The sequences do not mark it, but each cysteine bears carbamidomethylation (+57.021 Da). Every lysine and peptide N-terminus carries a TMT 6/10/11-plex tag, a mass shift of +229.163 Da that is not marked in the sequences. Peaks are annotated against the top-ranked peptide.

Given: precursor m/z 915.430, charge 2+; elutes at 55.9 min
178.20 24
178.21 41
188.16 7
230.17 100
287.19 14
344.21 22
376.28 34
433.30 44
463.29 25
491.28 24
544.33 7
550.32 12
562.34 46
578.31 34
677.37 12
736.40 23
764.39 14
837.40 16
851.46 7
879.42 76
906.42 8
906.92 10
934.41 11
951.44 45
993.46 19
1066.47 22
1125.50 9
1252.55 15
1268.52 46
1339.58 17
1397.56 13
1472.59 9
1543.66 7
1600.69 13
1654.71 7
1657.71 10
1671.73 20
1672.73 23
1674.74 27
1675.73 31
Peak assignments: 376.28 [y1] | 433.30 [y2] | 562.34 [y3] | 677.37 [y4] | 837.40 [y5] | 951.44 [y6] | 1066.47 [y7] | 1252.55 [y8] | 1339.58 [y9] | 1543.66 [y11] | 287.19 [b1] | 344.21 [b2] | 491.28 [b3] | 578.31 [b4] | 764.39 [b5] | 879.42 [b6] | 993.46 [b7] | 1268.52 [b9] | 1397.56 [b10] | 544.33 [y3-H2O] | 934.41 [y6-NH3] | 463.29 [a3] | 550.32 [a4] | 736.40 [a5] | 906.42 [parent-H2O(2+)] | 906.92 [parent-NH3(2+)] | 230.17 [cleaved tag]
Likeliest peptide: GGFSWDNCDEGK (prob. 99%)
Mods: only the fixed ones | Intensity explained: 76% | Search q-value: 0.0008 | Neutral mass: 1828.845 Da | Order not shown by the fragments: none

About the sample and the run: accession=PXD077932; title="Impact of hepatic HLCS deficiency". organism=Mus musculus. Recorded for this sample: run type: fraction series; material: liver; genotype: Hlcs floxed; time: 24 h fasted; tmt mix: eGFP-injected control and iCre-injected Hlcs liver knockout; fraction: 13. Protease for the digest: trypsin. The instrument was Orbitrap Fusion Lumos, and the fragmentation method was HCD.